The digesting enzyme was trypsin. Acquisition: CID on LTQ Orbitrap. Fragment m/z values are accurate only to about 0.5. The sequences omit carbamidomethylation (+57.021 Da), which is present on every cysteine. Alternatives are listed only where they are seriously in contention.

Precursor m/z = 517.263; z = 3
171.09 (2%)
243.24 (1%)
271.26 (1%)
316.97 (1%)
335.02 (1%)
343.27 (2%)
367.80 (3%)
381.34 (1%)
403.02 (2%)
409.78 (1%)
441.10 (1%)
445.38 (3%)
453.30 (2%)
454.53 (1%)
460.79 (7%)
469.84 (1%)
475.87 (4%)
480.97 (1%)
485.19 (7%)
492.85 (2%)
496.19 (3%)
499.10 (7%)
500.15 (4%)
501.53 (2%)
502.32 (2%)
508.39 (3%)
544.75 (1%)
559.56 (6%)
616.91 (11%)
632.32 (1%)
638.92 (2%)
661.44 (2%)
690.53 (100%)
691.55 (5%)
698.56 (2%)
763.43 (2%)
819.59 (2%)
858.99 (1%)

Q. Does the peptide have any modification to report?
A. Yes, oxidation on M9.

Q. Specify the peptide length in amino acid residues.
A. 13 residues in total.

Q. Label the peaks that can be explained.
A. 485.19: y4, 445.38: y7++, 559.56: y9++, 616.91: y10++, 690.53: y11++, 460.79: y11+++

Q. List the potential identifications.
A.
1. GIFDDIEKM(ox)PNVR (secure, 99%)

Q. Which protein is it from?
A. Adenosine kinase (Tb06.4M18.780, Q584S0), residues 46 to 58; number of other genes with the same peptide: 1.

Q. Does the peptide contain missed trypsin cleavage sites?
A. It contains 1, located after K8.